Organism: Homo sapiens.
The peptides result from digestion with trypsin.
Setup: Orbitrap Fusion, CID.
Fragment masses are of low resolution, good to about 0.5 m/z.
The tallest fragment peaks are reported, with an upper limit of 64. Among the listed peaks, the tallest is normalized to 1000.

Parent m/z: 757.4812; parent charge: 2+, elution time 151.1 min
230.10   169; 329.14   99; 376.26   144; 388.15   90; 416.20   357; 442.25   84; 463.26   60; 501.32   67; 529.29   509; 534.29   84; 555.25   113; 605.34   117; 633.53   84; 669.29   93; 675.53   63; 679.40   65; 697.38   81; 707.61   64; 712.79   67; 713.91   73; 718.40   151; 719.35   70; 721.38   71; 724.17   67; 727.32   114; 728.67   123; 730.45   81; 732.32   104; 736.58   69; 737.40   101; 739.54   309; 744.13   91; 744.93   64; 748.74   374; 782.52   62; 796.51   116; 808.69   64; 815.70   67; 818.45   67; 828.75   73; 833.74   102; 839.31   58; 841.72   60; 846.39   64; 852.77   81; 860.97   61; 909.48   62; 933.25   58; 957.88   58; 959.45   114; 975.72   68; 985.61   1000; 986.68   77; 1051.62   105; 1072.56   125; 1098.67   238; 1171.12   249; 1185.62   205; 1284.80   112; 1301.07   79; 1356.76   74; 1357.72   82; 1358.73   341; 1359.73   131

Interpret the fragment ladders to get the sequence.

With a charge of 2+, the precursor at m/z 757.4812 amounts to 1512.948 Da as a neutral molecule.

For the y series, read from the C-terminus and start from water plus a proton (19.018):
y1 376.26: +357.24 = K(+229.16)
y2 463.26: +87.00 = S
y3 534.29: +71.03 = A
y4 605.34: +71.05 = A
y5 718.40: +113.06 = L/I
y(n) 985.61: +267.21 = a gap (residues unknown)
y(n) 1098.67: +113.06 = L/I
Remainder from the last y ion to MH+: 415.29 = W with the terminal +229.16

b ions, from the N-terminus, starting at a proton (1.007):
b1 416.20: +415.19 = W with the terminal +229.16
b2 529.29: +113.09 = L/I
b4 697.38: +168.09 = maybe A + P; order not shown
b5 796.51: +99.13 = V
b6 909.48: +112.97 = L/I
b8 1051.62: +142.14 = a mass that would fit A + A
From the last b ion to the whole peptide (MH+, less water): 444.32 = maybe K(+229.16) + S; order not shown

That gives (+229.16)-WL[gap 168.09]VLAASK(+229.16); these steps do not settle the rest. L = Leu or Ile.

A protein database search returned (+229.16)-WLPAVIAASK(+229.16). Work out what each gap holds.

The gap of 168.09 is PA, calculated 168.090.
Its calculated mass is 1512.943 Da, and the precursor gives 1512.948.

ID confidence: 0.99
Explained peaks:
  376.26 y1
  388.15 a1
  416.20 b1
  463.26 y2
  501.32 a2
  529.29 b2
  534.29 y3
  605.34 y4
  669.29 a4
  679.40 b4-18
  697.38 b4
  718.40 y5
  719.35 y5 isotope
  748.74 parent-18^2
  796.51 b5
  909.48 b6
  985.61 y8
  986.68 y8 isotope
  1051.62 b8
  1098.67 y9